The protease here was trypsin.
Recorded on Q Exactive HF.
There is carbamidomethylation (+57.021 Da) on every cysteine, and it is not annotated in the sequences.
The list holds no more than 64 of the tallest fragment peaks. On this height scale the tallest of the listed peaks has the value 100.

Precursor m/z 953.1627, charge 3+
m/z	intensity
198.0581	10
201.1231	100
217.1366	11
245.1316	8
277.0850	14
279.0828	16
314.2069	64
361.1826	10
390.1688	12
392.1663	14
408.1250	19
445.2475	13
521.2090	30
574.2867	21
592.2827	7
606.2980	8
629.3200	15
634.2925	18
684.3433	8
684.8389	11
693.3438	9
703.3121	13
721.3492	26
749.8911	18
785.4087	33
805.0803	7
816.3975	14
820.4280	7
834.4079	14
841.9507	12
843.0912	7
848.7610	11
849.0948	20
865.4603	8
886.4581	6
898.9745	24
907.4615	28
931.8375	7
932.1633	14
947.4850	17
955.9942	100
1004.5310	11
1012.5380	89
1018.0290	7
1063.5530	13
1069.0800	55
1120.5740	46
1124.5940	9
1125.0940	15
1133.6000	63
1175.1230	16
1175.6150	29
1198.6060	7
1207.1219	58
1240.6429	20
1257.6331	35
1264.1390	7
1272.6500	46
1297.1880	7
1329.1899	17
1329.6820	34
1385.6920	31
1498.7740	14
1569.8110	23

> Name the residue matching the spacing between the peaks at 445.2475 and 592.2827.
Measured gap 147.0352 versus residue mass 147.0354: a match to methionine (M) with oxidation.

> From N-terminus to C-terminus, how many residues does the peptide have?
Residue count: 27.

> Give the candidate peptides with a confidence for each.
TVIMM[+15.9949]ELINNIAIQHGGVSVFGGVGER
How sure: very high

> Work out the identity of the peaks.
  201.1231 b2+
  217.1366 int. IM-CO
  245.1316 int. IM
  277.0850 int. M[+15.9949]E
  279.0828 int. MM[+15.9949]
  314.2069 b3+
  361.1826 y3+
  390.1688 int. M[+15.9949]EL
  392.1663 int. IMM[+15.9949]
  408.1250 int. MM[+15.9949]E
  445.2475 b4+
  521.2090 int. IMM[+15.9949]E
  592.2827 b5+
  629.3200 y13++
  684.3433 y14-H2O++
  684.8389 y14-NH3++
  693.3438 y14++
  703.3121 b6-H2O+
  749.8911 y15++
  785.4087 y16++
  816.3975 b7-H2O+
  820.4280 y8+
  834.4079 b7+
  841.9507 y17++
  848.7610 y24+++
  849.0948 y24+++ isotope
  886.4581 y25+++
  898.9745 y18++
  907.4615 y9+
  947.4850 b8+
  955.9942 y19++
  1012.5380 y20++
  1063.5530 y11+
  1120.5740 y12+
  1124.5940 y22-H2O++
  1125.0940 y22-NH3++
  1133.6000 y22++
  1175.1230 y23-CH4SO++
  1175.6150 y23-CH4SO++ isotope
  1198.6060 y23-NH3++
  1207.1219 y23++
  1240.6429 b24-NH3++
  1257.6331 y13+
  1297.1880 y25-CH4SO++
  1329.1899 y25++
  1329.6820 y25++ isotope
  1385.6920 y14+
  1498.7740 y15+
  1569.8110 y16+